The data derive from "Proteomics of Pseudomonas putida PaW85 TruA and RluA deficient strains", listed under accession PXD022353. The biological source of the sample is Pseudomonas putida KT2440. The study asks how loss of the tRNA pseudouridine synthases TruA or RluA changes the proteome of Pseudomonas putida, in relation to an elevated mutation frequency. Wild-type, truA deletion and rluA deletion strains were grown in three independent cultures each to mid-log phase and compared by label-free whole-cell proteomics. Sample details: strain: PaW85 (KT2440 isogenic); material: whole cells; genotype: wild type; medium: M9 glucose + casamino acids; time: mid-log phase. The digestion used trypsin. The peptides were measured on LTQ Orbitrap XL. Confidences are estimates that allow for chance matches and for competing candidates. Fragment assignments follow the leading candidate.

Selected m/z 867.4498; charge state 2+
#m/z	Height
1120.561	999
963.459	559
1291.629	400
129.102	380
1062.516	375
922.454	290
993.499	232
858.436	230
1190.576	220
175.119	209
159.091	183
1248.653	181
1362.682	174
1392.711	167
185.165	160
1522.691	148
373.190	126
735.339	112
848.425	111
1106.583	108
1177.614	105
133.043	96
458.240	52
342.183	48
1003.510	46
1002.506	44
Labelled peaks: 175.119 -> y1; 342.183 -> b3; 848.425 -> y7-NH3; 858.436 -> precursor-H2O++; 922.454 -> y8; 993.499 -> y9; 1106.583 -> y10; 1177.614 -> y11; 1248.653 -> y12; 1392.711 -> y14
Candidate: MPLGSAALAGTTYPIDR [fairly confident]
Modifications: none | Calculated mass: 1732.8818 Da | Matched intensity: 29% | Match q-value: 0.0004 | Protein: Argininosuccinate lyase (argH, P59618) | Protein's organism: Pseudomonas putida | Neutral mass: 1732.885 Da | Residues the ladder does not order: M1-L3, G4-S5, G10-D16